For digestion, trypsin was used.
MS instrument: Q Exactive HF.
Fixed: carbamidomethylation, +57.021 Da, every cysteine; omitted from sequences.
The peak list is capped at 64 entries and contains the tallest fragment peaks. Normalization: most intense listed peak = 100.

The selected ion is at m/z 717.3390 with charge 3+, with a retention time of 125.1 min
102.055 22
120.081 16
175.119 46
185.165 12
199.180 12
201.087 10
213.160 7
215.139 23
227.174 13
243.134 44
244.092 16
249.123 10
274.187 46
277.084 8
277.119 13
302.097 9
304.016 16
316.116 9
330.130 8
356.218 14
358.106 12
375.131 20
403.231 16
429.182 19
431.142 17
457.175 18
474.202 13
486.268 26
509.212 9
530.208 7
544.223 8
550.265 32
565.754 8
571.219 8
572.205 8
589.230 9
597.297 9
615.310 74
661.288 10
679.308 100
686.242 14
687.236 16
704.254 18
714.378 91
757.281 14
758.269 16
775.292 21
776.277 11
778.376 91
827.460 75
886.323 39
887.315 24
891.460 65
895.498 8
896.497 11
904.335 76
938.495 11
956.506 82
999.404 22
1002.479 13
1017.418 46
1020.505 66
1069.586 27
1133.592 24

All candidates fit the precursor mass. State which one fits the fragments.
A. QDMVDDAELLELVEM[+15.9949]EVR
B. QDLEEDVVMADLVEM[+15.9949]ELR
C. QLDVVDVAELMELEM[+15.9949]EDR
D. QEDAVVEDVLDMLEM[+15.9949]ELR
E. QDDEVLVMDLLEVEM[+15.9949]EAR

Option A. The number of matched b and y ions is 17 for A, 3 for B, 1 for C, 1 for D and 2 for E.

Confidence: 99%
Labelled peaks: 679.308 [y5], 714.378 [y6-CH4SO], 778.376 [y6], 956.506 [y8-CH4SO], 904.335 [b8], 827.460 [y7-CH4SO], 615.310 [y5-CH4SO], 1020.505 [y8], 891.460 [y7], 274.187 [y2], 1017.418 [b9], 175.119 [y1], 243.134 [internal EL], 886.323 [b8-H2O], 550.265 [y4], 1069.586 [y9-CH4SO], 486.268 [y4-CH4SO], 887.315 [b8-NH3], 1133.592 [y9], 215.139 [internal EL-CO], 102.055 [imm E], 999.404 [b9-H2O], 775.292 [b7], 375.131 [b3], 457.175 [b4-NH3], 704.254 [b6], 431.142 [internal DDAE], 244.092 [b2], 758.269 [b7-NH3], 403.231 [y3], 757.281 [b7-H2O], 356.218 [internal ELL], 686.242 [b6-H2O], 227.174 [internal LL], 474.202 [b4], 199.180 [internal LL-CO], 358.106 [b3-NH3], 185.165 [internal LV-CO], 201.087 [internal AE], 302.097 [internal DDA], 589.230 [b5], 316.116 [internal DAE], 571.219 [b5-H2O], 277.084 [internal EM[+15.9949]], 572.205 [b5-NH3], 330.130 [internal VDD], 213.160 [internal LV]